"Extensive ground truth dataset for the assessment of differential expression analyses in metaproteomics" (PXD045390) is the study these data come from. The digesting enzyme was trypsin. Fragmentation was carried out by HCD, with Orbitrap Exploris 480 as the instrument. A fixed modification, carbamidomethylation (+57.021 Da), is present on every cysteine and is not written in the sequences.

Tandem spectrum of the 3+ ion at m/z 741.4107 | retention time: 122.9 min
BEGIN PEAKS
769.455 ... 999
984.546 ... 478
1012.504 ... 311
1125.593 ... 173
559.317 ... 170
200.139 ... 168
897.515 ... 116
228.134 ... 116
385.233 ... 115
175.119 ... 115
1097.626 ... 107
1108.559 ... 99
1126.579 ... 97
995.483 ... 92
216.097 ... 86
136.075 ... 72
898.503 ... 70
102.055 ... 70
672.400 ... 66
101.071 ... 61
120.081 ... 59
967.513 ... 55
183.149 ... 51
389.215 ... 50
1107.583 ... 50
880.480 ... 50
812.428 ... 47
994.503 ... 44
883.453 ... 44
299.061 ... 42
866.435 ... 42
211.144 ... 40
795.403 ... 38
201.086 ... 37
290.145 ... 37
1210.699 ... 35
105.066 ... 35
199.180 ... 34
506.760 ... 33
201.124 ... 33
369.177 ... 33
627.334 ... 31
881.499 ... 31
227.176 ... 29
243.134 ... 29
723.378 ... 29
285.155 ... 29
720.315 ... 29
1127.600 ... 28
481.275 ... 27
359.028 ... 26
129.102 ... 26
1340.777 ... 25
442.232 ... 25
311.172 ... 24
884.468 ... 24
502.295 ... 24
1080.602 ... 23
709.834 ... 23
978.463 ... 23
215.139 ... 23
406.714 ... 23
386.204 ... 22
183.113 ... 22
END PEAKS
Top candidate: NLGTIQNAAELISQPLGLVDR
P(correct): 0.99
PTMs: none; Monoisotopic mass: 2221.2066 Da; Mass error: +1.6 ppm; Bonds covered: 17 of 20; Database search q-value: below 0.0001; Neutral mass: 2221.210 Da; Order not fixed by the main ion series: N1-L2, I5-Q6, N7-A8
Matched peaks: 101.071 Imm-Q; 102.055 Imm-E; 175.119 y1; 183.113 internal-IS-H2O; 183.149 internal-PL-CO; 199.180 internal-LI-CO; 200.139 a2; 201.086 internal-AE; 201.124 internal-IS; 211.144 internal-PL; 215.139 internal-TI; 216.097 internal-SQ; 227.176 internal-LI; 228.134 b2; 243.134 internal-EL; 285.155 b3; 290.145 y2; 369.177 b4-NH3; 385.233 y7(2+); 386.204 b4; 389.215 y3; 481.275 b5-H2O; 502.295 y4; 559.317 y5; 627.334 b6; 672.400 y6; 723.378 b7-H2O; 769.455 y7; 795.403 b8-NH3; 812.428 b8; 866.435 b9-NH3; 880.480 y8-NH3; 883.453 b9; 897.515 y8; 967.513 y9-NH3; 984.546 y9; 994.503 b10-H2O; 995.483 b10-NH3; 1012.504 b10; 1080.602 y10-NH3; 1097.626 y10; 1107.583 b11-H2O; 1108.559 b11-NH3; 1125.593 b11; 1210.699 y11